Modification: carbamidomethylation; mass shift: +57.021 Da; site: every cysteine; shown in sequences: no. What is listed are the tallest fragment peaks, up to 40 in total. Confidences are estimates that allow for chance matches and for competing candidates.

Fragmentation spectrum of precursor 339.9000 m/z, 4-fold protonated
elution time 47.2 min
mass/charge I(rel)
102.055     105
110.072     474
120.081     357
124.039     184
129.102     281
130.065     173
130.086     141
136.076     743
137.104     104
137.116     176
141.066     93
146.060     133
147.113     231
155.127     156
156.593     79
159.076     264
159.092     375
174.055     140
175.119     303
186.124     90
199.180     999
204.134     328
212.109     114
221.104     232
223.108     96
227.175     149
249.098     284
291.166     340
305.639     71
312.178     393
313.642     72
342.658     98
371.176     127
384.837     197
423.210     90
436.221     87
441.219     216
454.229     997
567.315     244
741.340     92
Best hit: DAQHYGGWEHR as its M+1 isotope, 0.55 / DAQ(deam)HYGGWEHR, 0.35
Protein: Neutral alpha-glucosidase AB (GANAB, Q14697)
Residues: 559-569
Species: Homo sapiens
Precursor neutral mass: 1355.571 Da (M+1 peak)
Matched peaks, assuming the first: 136.076: Y immonium | 110.072: H immonium | 312.178: y_2 | 159.092: W immonium | 175.119: y_1 | 159.076: a_2 | 441.219: y_3 | 371.176: y_6(2+) | 212.109: y_3-H2O(2+) | 102.055: E immonium | 741.340: y_6 | 423.210: y_3-H2O | 156.593: y_2(2+) | 305.639: y_4-NH3(2+)

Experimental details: Species of origin: Homo sapiens. Recorded for this sample: material: prostate tissue, FFPE radical prostatectomy; method: Super-SILAC spike-in standard, Q Exactive; extract: whole cell protein extract, FASP digest, SAX fractionation. The proteins underwent trypsin digestion. The fragmentation method was HCD.